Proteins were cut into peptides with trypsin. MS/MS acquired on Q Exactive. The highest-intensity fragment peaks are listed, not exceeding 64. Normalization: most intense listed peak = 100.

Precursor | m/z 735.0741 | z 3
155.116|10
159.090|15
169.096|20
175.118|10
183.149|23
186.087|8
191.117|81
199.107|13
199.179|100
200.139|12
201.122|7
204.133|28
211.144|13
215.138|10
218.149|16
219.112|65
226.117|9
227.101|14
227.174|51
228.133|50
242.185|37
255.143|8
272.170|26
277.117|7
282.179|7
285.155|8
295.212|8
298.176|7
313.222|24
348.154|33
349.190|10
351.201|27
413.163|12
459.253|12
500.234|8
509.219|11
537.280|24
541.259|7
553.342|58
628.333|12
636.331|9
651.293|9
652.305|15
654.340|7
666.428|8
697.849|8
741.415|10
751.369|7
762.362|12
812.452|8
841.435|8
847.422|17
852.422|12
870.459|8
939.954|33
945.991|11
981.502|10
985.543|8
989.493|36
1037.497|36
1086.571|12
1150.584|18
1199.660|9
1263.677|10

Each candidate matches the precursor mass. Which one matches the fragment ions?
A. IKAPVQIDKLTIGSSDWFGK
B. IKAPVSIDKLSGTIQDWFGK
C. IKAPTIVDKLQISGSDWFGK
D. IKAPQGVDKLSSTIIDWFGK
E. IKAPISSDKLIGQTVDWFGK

E
How many b and y ions does each candidate match? 8 for A, 8 for B, 8 for C, 9 for D and 13 for E.

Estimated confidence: 99%
Annotation:
m/z 242.19: b2
m/z 1037.50: y9
m/z 204.13: y2
m/z 351.20: y3
m/z 537.28: y4
m/z 313.22: b3
m/z 1150.58: y10
m/z 159.09: imm. W
m/z 652.31: y5
m/z 852.42: y7
m/z 945.99: y17^2
m/z 1263.68: y11
m/z 812.45: b8
m/z 500.23: PISSD internal
m/z 295.21: b3-H2O
m/z 282.18: API internal
m/z 751.37: y6
m/z 298.18: PIS internal